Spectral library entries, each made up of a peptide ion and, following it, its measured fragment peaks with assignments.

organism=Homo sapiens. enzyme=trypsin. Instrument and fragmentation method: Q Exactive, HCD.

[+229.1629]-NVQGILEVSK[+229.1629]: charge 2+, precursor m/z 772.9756
> 110.072 / 261
> 120.081 / 80
> 133.043 / 30
> 136.076 / 100
> 155.082 / 37
> 159.092 / 36
> 173.150 / 30
> 175.119 / 110
> 175.157 / 49
> 186.153 / 42
> 188.160 / 76
> 230.171 / 999 tag ion
> 243.109 / 37
> 248.181 / 131
> 301.244 / 43
> 315.260 / 87
> 316.218 / 39 a1
> 329.240 / 63
> 331.219 / 32
> 343.255 / 135
> 344.214 / 170 b1
> 376.276 / 400 y1
> 415.290 / 49 a2
> 433.299 / 87
> 443.279 / 90 b2
> 458.283 / 37
> 463.308 / 85 y2
> 473.331 / 81
> 475.344 / 30
> 489.362 / 108
> 505.318 / 29
> 543.370 / 47
> 558.343 / 33
> 562.381 / 80 y3
> 571.342 / 88 b3
> 628.363 / 106 b4
> 691.418 / 64 y4
> 713.446 / 39
> 714.404 / 37
> 740.425 / 31
> 741.445 / 100 b5
> 744.373 / 33
> 757.466 / 87
> 764.461 / 41 prec-NH3 2+
> 764.935 / 31
> 765.430 / 34
> 789.471 / 77
> 801.399 / 75
> 804.506 / 86 y5
> 815.470 / 42
> 854.533 / 53 b6
> 904.492 / 66
> 974.616 / 72 y7
> 983.577 / 82 b7
> 984.564 / 34
> 1057.556 / 33
> 1082.630 / 41 b8
> 1102.688 / 43
> 1179.697 / 50
> 1201.660 / 46
> 1385.735 / 55
> 1386.767 / 83
> 1387.801 / 132
> 1388.800 / 135
Certainty: very strong, 99%

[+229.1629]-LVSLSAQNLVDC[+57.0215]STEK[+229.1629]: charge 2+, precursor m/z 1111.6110
> 110.072 / 40
> 138.055 / 171
> 168.066 / 63
> 173.149 / 36
> 175.157 / 46
> 176.160 / 46
> 188.160 / 61
> 204.087 / 82
> 229.167 / 35
> 230.170 / 999 tag ion
> 248.180 / 36
> 315.260 / 239 a1
> 343.255 / 572 b1
> 376.276 / 444 y1
> 400.276 / 120
> 414.330 / 83 a2
> 442.323 / 371 b2
> 472.298 / 40
> 473.331 / 47
> 485.365 / 115
> 501.361 / 37 a3
> 504.333 / 37
> 505.319 / 127 y2
> 511.345 / 64 b3-H2O
> 513.361 / 179
> 529.356 / 388 b3
> 606.366 / 103 y3
> 610.378 / 36
> 614.445 / 82 a4
> 624.429 / 77 b4-H2O
> 642.441 / 243 b4
> 693.401 / 126 y4
> 701.482 / 38 a5
> 711.460 / 46 b5-H2O
> 729.471 / 285 b5
> 782.500 / 65 b6-H2O
> 800.510 / 131 b6
> 817.540 / 65
> 822.461 / 44
> 853.429 / 373 y5
> 854.979 / 46
> 928.568 / 165 b7
> 968.456 / 290 y6
> 1042.612 / 185 b8
> 1067.527 / 185 y7
> 1102.605 / 55 prec-H2O 2+
> 1103.104 / 113 prec-NH3 2+
> 1155.697 / 126 b9
> 1180.606 / 90 y8
> 1254.766 / 63 b10
> 1294.653 / 135 y9
> 1299.725 / 50
> 1369.795 / 95 b11
> 1405.699 / 55 y10-NH3
> 1422.711 / 65 y10
> 1493.740 / 71 y11
> 1580.776 / 116 y12
> 1693.873 / 41 y13
> 1707.930 / 42
> 1708.978 / 41
> 1780.904 / 81 y14
> 1879.972 / 39 y15
> 2065.095 / 106
> 2068.049 / 47
Certainty: very strong, 99%

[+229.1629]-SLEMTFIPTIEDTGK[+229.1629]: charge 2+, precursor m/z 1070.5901
> 110.072 / 90
> 120.081 / 105 immonium F
> 121.070 / 44
> 138.055 / 122
> 168.066 / 52
> 173.149 / 47
> 175.157 / 44
> 188.160 / 49
> 204.087 / 62
> 230.171 / 740 tag ion
> 248.181 / 65
> 289.207 / 62 a1
> 317.203 / 251 b1
> 343.255 / 50
> 376.276 / 348 y1
> 402.293 / 96 a2
> 429.718 / 104
> 430.287 / 197 b2
> 433.297 / 195 y2
> 473.328 / 68
> 475.345 / 69
> 520.773 / 135
> 529.775 / 57
> 531.335 / 115 a3
> 534.346 / 535 y3
> 559.330 / 531 b3
> 570.305 / 45
> 606.382 / 57
> 614.826 / 49
> 649.371 / 168 y4
> 662.378 / 83 a4
> 679.350 / 80
> 690.370 / 323 b4
> 730.373 / 44
> 747.385 / 81
> 763.427 / 84 a5
> 773.410 / 133 b5-H2O
> 778.414 / 179 y5
> 791.419 / 539 b5
> 848.481 / 46
> 858.425 / 54
> 891.502 / 94 y6
> 892.484 / 51
> 894.455 / 60
> 910.494 / 199 a6
> 920.477 / 259 b6-H2O
> 934.475 / 48
> 937.476 / 55
> 938.486 / 732 b6
> 940.478 / 48
> 992.533 / 59
> 1016.585 / 103
> 1017.565 / 49
> 1023.577 / 92 a7
> 1045.569 / 44
> 1051.570 / 477 b7
> 1061.569 / 58
> 1089.601 / 999 y8
> 1139.594 / 49
> 1202.688 / 123 y9
> 1349.726 / 60
> 1450.803 / 85 y11
> 1451.773 / 60
> 1984.982 / 46
Certainty: very strong, 99%

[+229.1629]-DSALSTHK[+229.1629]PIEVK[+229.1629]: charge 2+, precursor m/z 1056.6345
> 100.103 / 46
> 102.397 / 32
> 117.398 / 84
> 117.407 / 142
> 117.455 / 61
> 117.462 / 123
> 117.518 / 46
> 120.083 / 36
> 138.055 / 199
> 158.136 / 144
> 176.160 / 83
> 230.171 / 692 tag ion
> 248.181 / 56
> 318.372 / 40
> 345.196 / 191 b1
> 376.276 / 332 y1
> 404.810 / 34
> 420.608 / 34
> 432.229 / 76 b2
> 475.345 / 213 y2
> 503.264 / 201 b3
> 604.381 / 133 y3
> 609.324 / 37
> 616.349 / 240 b4
> 649.873 / 174 b8 2+
> 650.386 / 50
> 654.922 / 43 y7 2+
> 703.380 / 81 b5
> 726.360 / 60
> 768.425 / 49
> 777.441 / 54
> 783.851 / 45
> 786.424 / 45 b6-H2O
> 804.422 / 147 b6
> 814.523 / 999 y5
> 819.465 / 148 b11 2+
> 868.984 / 82 b12 2+
> 884.535 / 259 y12 2+
> 941.476 / 210 b7
> 947.843 / 138
> 948.513 / 62
> 958.513 / 81
> 978.059 / 238
> 1014.644 / 66
> 1047.615 / 182 prec-H2O 2+
> 1141.606 / 78
> 1151.723 / 41
> 1171.766 / 226 y6
> 1270.734 / 177
> 1271.716 / 46
> 1298.745 / 410 b8
> 1299.730 / 205
> 1308.818 / 128 y7
> 1409.885 / 51 y8
> 1480.799 / 46
> 1483.823 / 43
> 1496.910 / 56 y9
> 1610.931 / 51
> 1637.895 / 64 b11
> 1720.674 / 48
> 1883.066 / 45
> 1937.090 / 55
> 1955.125 / 521
> 1957.070 / 169
Certainty: very strong, 99%

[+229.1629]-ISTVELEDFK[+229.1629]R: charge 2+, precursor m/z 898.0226
> 112.088 / 33 immonium R-NH3
> 173.150 / 61
> 175.119 / 234 y1
> 175.157 / 46
> 176.160 / 47
> 186.153 / 48
> 188.160 / 66
> 229.169 / 37
> 230.171 / 999 tag ion
> 315.260 / 309 a1
> 343.254 / 317 b1
> 376.278 / 34
> 377.239 / 40
> 402.294 / 37 a2
> 430.287 / 157 b2
> 487.310 / 33
> 503.340 / 52 a3
> 513.324 / 47 b3-H2O
> 515.353 / 31 y2-NH3
> 523.343 / 63
> 531.334 / 182 b3
> 602.409 / 50 a4
> 619.411 / 61
> 630.402 / 113 b4
> 662.419 / 125 y3-NH3
> 679.445 / 571 y3
> 759.445 / 217 b5
> 777.444 / 56 y4-NH3
> 794.471 / 148 y4
> 810.431 / 48
> 810.960 / 50 b10 2+
> 819.466 / 68
> 819.970 / 128
> 867.494 / 33
> 868.006 / 132
> 872.531 / 62 b6
> 876.016 / 48
> 880.497 / 59
> 881.477 / 47
> 888.477 / 62
> 889.012 / 123 prec-H2O 2+
> 889.511 / 293 prec-NH3 2+
> 923.512 / 54 y5
> 1001.573 / 62 b7
> 1019.591 / 41
> 1036.599 / 137 y6
> 1116.600 / 246 b8
> 1148.621 / 40 y7-NH3
> 1165.643 / 110 y7
> 1263.662 / 32 b9
> 1264.702 / 97 y8
> 1278.672 / 31
> 1365.758 / 78 y9
> 1392.772 / 41
> 1435.762 / 52 y10-NH3
> 1452.792 / 320 y10
> 1482.787 / 30
> 1565.870 / 81
> 1578.869 / 46
> 1619.889 / 58
> 1620.882 / 92
> 1636.928 / 94
> 1637.917 / 265
> 1638.916 / 350
Certainty: very strong, 99%

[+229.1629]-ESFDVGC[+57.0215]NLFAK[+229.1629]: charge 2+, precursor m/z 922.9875
> 110.072 / 158
> 120.081 / 93 immonium F
> 136.076 / 67
> 159.092 / 116
> 173.150 / 50
> 175.119 / 123
> 175.157 / 58
> 186.153 / 46
> 188.160 / 76
> 230.170 / 999 tag ion
> 248.181 / 65
> 280.166 / 84
> 298.177 / 41
> 315.260 / 65
> 331.218 / 155 a1
> 343.254 / 117
> 359.213 / 256 b1
> 376.276 / 444 y1
> 418.250 / 60 a2
> 446.246 / 150 b2
> 447.312 / 276 y2
> 456.339 / 60
> 458.282 / 48
> 505.230 / 40
> 557.351 / 79
> 565.320 / 75 a3
> 593.311 / 77 b3
> 594.386 / 204 y3
> 636.354 / 41
> 656.421 / 98
> 707.467 / 81 y4
> 708.341 / 811 b4
> 757.465 / 41
> 790.390 / 84
> 807.409 / 154 b5
> 821.514 / 72 y5
> 823.428 / 56
> 840.485 / 43
> 864.428 / 100 b6
> 884.505 / 53
> 885.525 / 60
> 913.978 / 47 prec-H2O 2+
> 914.480 / 82 prec-NH3 2+
> 962.534 / 61
> 972.560 / 76
> 981.538 / 58 y6
> 996.463 / 50 a7
> 1024.460 / 72 b7
> 1038.560 / 170 y7
> 1073.508 / 86
> 1137.637 / 132 y8
> 1138.469 / 146
> 1223.589 / 47 a9
> 1251.587 / 94 b9
> 1252.623 / 95
> 1370.673 / 125
> 1398.658 / 68 b10
> 1469.709 / 43 b11
> 1486.756 / 50 y11
> 1487.741 / 56
> 1671.826 / 43
> 1686.853 / 54
> 1687.850 / 136
> 1688.849 / 178
Certainty: very strong, 99%